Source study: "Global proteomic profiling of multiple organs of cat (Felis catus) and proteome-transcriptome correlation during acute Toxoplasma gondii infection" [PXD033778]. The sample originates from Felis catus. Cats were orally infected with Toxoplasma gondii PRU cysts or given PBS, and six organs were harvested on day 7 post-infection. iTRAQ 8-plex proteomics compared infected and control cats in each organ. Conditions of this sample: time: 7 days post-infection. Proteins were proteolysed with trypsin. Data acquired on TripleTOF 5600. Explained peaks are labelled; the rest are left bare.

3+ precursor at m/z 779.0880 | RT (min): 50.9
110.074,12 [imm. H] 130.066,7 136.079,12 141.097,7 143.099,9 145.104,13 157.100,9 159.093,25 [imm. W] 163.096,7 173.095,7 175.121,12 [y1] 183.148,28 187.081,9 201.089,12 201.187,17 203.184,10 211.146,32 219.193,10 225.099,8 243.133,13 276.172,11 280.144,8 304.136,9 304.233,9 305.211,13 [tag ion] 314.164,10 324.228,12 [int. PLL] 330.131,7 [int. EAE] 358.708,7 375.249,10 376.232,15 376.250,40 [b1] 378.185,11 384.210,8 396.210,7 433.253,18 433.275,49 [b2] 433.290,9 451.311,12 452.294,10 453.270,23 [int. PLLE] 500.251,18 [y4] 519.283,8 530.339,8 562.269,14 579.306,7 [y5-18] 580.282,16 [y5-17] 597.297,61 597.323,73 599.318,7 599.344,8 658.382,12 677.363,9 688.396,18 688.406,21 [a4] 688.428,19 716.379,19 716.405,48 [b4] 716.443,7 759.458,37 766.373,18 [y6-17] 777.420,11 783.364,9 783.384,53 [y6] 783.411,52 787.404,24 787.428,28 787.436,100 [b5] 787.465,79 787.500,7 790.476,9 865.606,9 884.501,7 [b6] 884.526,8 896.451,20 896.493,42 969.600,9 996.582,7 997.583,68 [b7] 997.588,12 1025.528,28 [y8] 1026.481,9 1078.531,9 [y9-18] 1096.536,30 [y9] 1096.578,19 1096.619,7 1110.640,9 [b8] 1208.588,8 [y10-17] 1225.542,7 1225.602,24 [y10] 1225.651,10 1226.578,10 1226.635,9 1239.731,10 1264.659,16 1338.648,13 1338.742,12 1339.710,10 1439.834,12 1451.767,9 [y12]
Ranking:
1) (itraq8)-AGPWAPLLEAELWPSHTR (99%)
Modifications: an iTRAQ 8-plex tag on the N-terminus; Chemical formula: C102[13C]7H163N28[15N]O28; Calculated mass: 2334.2428 Da; Precursor error: -0.3 ppm; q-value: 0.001; From protein: Glycoside hydrolase family 65 central catalytic domain-containing protein (PGGHG, A0ABI7W502); Neutral mass: 2334.242 Da; Residues the ladder does not order: P3-W4, E11-L12, W13-P14, S15-T17